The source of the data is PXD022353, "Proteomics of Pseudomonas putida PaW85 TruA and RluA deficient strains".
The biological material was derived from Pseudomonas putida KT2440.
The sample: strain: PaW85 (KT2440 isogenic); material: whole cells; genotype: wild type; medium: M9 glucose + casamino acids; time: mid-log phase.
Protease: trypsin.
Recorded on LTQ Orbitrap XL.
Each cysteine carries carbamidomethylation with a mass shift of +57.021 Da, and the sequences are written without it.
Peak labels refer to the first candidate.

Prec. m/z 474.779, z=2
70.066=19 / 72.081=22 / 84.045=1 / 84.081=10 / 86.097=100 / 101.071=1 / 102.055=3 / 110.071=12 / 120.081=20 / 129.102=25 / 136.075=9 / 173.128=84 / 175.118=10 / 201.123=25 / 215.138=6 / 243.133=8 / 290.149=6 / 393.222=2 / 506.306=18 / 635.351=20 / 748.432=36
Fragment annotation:
- y1, 175.12
- y3, 393.22
- y4, 506.31
- y5, 635.35
- y6, 748.43
- b2, 201.12
- a2, 173.13
- internal-LE-CO, 215.14
- internal-LE, 243.13
- Imm-E-H2O, 84.05
- Imm-L/I, 86.10
- Imm-E, 102.06
- Imm-F, 120.08
Putative peptide: SILELAFR
ID confidence: 99%
Mods: none
Elemental formula: C44H73N11O12
Matched intensity: 76%
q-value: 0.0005
Protein match: Transporter (yfbS, Q88FZ5)
Location: 340-347
Order taken from the database: S1-I2, A6-F7